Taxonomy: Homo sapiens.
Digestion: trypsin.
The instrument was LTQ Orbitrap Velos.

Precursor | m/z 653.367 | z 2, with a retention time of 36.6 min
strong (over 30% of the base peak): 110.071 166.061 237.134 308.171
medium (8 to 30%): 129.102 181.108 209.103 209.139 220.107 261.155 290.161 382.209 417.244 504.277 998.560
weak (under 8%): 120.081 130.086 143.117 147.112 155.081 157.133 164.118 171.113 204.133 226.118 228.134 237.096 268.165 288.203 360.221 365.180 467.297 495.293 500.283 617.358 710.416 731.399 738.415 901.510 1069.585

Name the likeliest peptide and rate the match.
VHAPGLNLSGVGGK (confidence 99%)

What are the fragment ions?
110.071 [imm. H], 129.102 [y1-H2O], 130.086 [y1-NH3], 143.117 [int GL-CO], 147.112 [y1], 155.081 [int PG], 171.113 [int GL], 181.108 [int HA-CO], 204.133 [y2], 209.103 [int HA], 209.139 [a2], 226.118 [int APG], 228.134 [int LN], 237.134 [b2], 261.155 [y3], 268.165 [int PGL], 290.161 [b3-H2O], 308.171 [b3], 360.221 [y4], 382.209 [int PGLN], 417.244 [y5], 495.293 [int PGLNL], 504.277 [y6], 617.358 [y7], 731.399 [y8], 901.510 [y10], 998.560 [y11]

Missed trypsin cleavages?
Missed cleavages: none.

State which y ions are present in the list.
y1, y2, y3, y4, y5, y6, y7, y8, y10 and y11.